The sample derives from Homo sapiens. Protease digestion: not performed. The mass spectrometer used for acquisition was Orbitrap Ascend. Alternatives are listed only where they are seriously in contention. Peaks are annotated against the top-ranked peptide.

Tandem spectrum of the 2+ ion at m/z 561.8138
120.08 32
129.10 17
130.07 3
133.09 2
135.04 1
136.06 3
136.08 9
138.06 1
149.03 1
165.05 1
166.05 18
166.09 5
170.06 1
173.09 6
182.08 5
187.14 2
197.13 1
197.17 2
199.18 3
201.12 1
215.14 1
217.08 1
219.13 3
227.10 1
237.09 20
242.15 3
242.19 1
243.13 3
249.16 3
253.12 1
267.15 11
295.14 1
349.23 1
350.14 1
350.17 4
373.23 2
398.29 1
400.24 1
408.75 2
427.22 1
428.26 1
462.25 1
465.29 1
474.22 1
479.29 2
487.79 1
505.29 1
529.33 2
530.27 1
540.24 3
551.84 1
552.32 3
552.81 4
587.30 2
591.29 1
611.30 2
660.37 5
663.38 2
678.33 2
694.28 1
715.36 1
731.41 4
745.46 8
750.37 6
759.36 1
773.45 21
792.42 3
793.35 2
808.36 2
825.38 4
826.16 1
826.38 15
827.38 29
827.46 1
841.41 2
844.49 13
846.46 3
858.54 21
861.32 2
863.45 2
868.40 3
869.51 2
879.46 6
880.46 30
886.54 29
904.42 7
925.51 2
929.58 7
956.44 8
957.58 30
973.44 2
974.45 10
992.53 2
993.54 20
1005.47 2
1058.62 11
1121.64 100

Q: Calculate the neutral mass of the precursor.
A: From (m/z − 1.00728) × 2 we get 1121.613 Da.

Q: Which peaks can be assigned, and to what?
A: 166.05 y1, 173.09 y2-CH4SO, 237.09 y2, 350.17 y3, 398.29 b3, 479.29 b8^2, 529.33 b4, 552.81 parent-H2O^2, 660.37 b5, 745.46 a6, 773.45 b6, 858.54 a7, 869.51 b7-NH3, 886.54 b7, 929.58 a8, 957.58 b8

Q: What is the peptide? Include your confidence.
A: RKLMMILAM(ox) (99%)